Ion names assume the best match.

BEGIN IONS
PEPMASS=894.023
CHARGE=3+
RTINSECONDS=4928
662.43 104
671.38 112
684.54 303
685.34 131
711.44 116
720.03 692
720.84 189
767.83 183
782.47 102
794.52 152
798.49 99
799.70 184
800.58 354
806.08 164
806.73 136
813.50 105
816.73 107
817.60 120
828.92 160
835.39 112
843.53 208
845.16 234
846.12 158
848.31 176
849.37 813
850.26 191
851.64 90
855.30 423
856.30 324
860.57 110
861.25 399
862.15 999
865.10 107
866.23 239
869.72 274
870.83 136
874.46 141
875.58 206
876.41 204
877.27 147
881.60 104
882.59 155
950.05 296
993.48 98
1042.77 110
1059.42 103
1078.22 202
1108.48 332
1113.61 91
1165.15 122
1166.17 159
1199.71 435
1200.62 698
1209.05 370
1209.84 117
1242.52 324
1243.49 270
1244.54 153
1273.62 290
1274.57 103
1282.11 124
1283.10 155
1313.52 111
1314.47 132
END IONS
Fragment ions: 782.47 (y7+), 881.60 (y8+ +V), 1242.52 (y11+ +PS[Phospho]P), 1313.52 (y12+ +A), 855.30 (b8+), 684.54 (b12++), 720.03 (b13++ +A), 950.05 (b17++), 1165.15 (b21++), 1282.11 (b23++ +SF), 993.48 (b19-H3PO4++), 861.25 (p-H3PO4+++), 1243.49 (y11+ M+1)
What it could be:
1. EKEPAEGNES[Phospho]SEAPS[Phospho]PVNAMNSFV [0.55]
2. EKEPAEGNESS[Phospho]EAPS[Phospho]PVNAMNSFV [0.35]
The site of the modification is ambiguous.
Protein: Neuronal cell adhesion molecule (Nrcam, Q810U4)

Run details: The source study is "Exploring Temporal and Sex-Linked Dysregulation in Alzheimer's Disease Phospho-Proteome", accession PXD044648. Sampled organism(s): Mus musculus. Sample details: material: hippocampus; time: 9 months of age; extract: TiO2-enriched phosphopeptides. Proteolysis was carried out with trypsin. Instrument: LTQ Orbitrap Elite (fragmentation by CID). Low-resolution MS/MS; allow 0.5 m/z on fragment masses.